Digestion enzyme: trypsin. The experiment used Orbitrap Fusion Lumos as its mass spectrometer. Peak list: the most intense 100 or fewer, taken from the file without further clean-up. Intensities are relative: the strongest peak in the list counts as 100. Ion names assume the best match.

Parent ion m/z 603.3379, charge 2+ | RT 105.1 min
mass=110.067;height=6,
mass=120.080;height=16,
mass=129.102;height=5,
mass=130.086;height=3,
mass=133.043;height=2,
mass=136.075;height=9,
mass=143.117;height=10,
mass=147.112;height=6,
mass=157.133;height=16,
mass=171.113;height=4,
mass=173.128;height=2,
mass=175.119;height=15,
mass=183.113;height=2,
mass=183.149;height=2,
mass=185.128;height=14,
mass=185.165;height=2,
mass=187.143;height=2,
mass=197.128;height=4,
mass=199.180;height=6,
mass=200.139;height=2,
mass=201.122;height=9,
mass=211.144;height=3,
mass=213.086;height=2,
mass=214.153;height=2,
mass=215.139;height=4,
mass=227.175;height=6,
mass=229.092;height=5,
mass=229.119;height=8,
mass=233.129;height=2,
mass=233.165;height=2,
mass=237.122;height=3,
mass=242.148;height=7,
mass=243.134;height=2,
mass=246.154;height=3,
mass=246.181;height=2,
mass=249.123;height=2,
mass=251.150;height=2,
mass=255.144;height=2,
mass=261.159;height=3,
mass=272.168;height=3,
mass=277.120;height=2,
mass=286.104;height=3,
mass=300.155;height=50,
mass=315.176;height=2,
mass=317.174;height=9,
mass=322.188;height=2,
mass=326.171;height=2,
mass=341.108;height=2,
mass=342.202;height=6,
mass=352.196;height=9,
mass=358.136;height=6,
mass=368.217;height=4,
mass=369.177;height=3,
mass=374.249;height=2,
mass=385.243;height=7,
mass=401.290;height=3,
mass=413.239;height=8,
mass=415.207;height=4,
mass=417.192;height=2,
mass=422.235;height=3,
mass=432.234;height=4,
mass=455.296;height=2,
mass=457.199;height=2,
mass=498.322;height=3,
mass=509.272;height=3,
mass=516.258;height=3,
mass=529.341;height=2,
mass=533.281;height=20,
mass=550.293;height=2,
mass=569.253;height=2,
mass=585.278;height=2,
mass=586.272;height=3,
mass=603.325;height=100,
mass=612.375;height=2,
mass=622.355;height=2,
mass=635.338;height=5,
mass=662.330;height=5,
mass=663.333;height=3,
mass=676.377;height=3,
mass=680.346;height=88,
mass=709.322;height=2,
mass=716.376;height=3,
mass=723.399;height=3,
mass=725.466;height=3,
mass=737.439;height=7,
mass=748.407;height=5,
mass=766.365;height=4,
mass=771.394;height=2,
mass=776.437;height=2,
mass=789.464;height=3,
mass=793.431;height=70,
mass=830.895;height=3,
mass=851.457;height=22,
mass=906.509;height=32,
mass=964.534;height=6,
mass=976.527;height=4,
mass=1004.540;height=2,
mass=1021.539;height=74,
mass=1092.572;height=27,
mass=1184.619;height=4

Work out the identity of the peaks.
175.119 y1, 246.154 y2, 432.234 y3, 533.281 y4, 680.346 y5, 793.431 y6, 906.509 y7, 1021.539 y8, 1092.572 y9, 185.128 b2, 300.155 b3, 413.239 b4, 415.207 y3-NH3, 516.258 y4-NH3, 662.330 y5-H2O, 157.133 a2, 385.243 a4, 199.180 int(LL-CO), 201.122 int(DL-CO), 227.175 int(LL), 229.119 int(DL), 233.165 int(LF-CO), 249.123 int(FT), 261.159 int(LF), 342.202 int(DLL), 120.080 imm F, 663.333 y5-H2O iso1

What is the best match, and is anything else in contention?
- LADLLFTWAR, probability 99%

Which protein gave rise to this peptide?
Cobalamin adenosyltransferase-like domain-containing protein (g.24674, A0A1B6F9R1, Cuerna arida), residues 194 to 203.

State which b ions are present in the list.
b2, b3 and b4.